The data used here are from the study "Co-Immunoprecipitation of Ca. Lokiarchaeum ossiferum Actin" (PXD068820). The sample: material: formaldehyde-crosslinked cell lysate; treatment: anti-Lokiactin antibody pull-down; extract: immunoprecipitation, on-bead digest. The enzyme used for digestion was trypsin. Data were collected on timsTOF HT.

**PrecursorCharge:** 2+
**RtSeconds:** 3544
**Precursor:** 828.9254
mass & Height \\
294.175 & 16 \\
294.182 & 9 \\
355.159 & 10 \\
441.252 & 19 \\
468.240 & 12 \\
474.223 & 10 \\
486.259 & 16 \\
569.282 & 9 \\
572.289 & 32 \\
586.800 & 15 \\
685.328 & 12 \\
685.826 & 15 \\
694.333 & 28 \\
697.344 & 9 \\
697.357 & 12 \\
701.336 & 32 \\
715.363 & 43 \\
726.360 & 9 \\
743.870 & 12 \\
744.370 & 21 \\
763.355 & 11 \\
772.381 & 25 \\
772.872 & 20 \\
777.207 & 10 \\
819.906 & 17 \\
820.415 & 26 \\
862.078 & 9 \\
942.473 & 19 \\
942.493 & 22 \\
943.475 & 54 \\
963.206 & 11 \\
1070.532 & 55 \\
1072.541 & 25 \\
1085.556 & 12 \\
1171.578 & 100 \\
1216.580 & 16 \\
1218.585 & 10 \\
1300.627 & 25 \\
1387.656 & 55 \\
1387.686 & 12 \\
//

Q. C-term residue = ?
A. K, that is, lysine.

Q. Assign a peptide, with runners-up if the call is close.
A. IGVSETQIQEMFFK
Confidence: firm, 99%
Next best: nothing close

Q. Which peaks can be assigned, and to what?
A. 1171.578 (y(9)) | 1070.532 (y(8)) | 1387.656 (y(11)) | 715.363 (b(7)) | 572.289 (y(4)) | 701.336 (y(5)) | 694.333 (y(11)²⁺) | 820.415 (p-NH3²⁺) | 772.381 (y(13)²⁺) | 1300.627 (y(10)) | 744.370 (y(12)²⁺ iso1) | 942.473 (y(7)) | 441.252 (y(3)) | 819.906 (p-H2O²⁺) | 1216.580 (b(11)) | 486.259 (b(5)) | 685.826 (y(11)-NH3²⁺) | 1085.556 (b(10)) | 743.870 (y(12)²⁺) | 685.328 (y(11)-H2O²⁺) | 697.357 (b(7)-H2O) | 468.240 (b(5)-H2O) | 294.182 (y(2)) | 569.282 (b(6)-H2O)

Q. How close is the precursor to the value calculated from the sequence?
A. Error in ppm: +8.1 (calculated m/z 828.9187).

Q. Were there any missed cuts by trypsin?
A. No, none.

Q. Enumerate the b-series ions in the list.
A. b5, b7, b10 and b11.